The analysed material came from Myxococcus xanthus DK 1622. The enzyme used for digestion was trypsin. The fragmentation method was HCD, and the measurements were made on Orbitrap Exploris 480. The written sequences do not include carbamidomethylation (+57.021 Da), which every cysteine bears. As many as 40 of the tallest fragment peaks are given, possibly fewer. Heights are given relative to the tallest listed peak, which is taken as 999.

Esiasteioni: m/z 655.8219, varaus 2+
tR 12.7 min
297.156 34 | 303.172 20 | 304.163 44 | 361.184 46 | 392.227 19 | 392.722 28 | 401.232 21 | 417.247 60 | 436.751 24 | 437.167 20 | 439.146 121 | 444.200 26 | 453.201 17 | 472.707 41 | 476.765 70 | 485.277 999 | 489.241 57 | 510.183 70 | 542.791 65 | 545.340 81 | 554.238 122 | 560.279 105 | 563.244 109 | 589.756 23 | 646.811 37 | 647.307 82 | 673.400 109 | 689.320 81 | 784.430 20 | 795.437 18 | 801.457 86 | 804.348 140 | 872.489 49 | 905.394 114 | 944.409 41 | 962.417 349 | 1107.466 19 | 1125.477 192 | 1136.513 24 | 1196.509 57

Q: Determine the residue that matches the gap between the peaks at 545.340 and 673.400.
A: For a gap of 128.060, the match is glutamine (Q), with residue mass 128.059.

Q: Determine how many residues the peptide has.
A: 11 residues in total.

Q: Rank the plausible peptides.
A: (-17.03)-QDDPAQQKLER (secure)

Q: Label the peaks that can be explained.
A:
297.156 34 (internal PAQ) | 303.172 20 (?) | 304.163 44 (y2) | 361.184 46 (?) | 392.227 19 (y6-H2O++) | 392.722 28 (y6-NH3++) | 401.232 21 (y6++) | 417.247 60 (y3) | 436.751 24 (y7++) | 437.167 20 (?) | 439.146 121 (b4) | 444.200 26 (?) | 453.201 17 (?) | 472.707 41 (?) | 476.765 70 (y8-NH3++) | 485.277 999 (y8++) | 489.241 57 (?) | 510.183 70 (b5) | 542.791 65 (y9++) | 545.340 81 (y4) | 554.238 122 (?) | 560.279 105 (?) | 563.244 109 (?) | 589.756 23 (?) | 646.811 37 (precursor-H2O++) | 647.307 82 (precursor-NH3++) | 673.400 109 (y5) | 689.320 81 (?) | 784.430 20 (y6-NH3) | 795.437 18 (?) | 801.457 86 (y6) | 804.348 140 (?) | 872.489 49 (y7) | 905.394 114 (?) | 944.409 41 (?) | 962.417 349 (?) | 1107.466 19 (?) | 1125.477 192 (?) | 1136.513 24 (b10) | 1196.509 57 (?)